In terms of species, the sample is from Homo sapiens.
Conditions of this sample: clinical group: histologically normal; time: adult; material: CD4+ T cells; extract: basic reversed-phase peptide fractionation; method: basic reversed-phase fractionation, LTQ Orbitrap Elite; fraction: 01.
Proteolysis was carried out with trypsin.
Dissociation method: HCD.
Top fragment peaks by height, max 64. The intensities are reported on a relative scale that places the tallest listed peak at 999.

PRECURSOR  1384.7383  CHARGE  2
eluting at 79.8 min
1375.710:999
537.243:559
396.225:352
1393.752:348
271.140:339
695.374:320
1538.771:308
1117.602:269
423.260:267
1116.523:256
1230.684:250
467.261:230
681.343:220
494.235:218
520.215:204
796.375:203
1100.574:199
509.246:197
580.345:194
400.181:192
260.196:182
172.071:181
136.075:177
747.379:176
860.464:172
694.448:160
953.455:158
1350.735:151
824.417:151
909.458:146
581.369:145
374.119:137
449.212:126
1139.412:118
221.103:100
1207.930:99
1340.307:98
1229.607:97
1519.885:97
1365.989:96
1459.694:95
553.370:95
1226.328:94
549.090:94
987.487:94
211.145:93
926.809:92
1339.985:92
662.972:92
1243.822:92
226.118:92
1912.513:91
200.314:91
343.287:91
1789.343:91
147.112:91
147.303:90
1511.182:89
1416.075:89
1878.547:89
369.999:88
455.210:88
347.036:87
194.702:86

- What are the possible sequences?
  - [Carbamyl]-QVEHPLLSGLLYPGLQALDEEYLK (90%)

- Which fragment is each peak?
  147.11: y1 | 260.20: y2 | 423.26: y3 | 681.34: y5 | 796.38: y6 | 909.46: y7 | 1375.71: y12 | 1538.77: y13 | 172.07: b1 | 271.14: b2 | 400.18: b3 | 537.24: b4 | 747.38: b6 | 860.46: b7 | 1117.60: b10 | 1230.68: b11 | 1393.75: b12 | 520.22: b4-NH3 | 987.49: b9-NH3 | 1100.57: b10-NH3 | 509.25: a4 | 211.15: internal PL | 374.12: internal DEE | 396.23: internal PGLQ | 467.26: internal PGLQA | 580.35: internal PGLQAL | 581.37: internal PLLSGL | 136.08: imm. Y

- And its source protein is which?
  Tyrosine--tRNA ligase, cytoplasmic (YARS1, P54577), residues 155 to 178.

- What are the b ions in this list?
  b1, b2, b3, b4, b6, b7, b10, b11 and b12.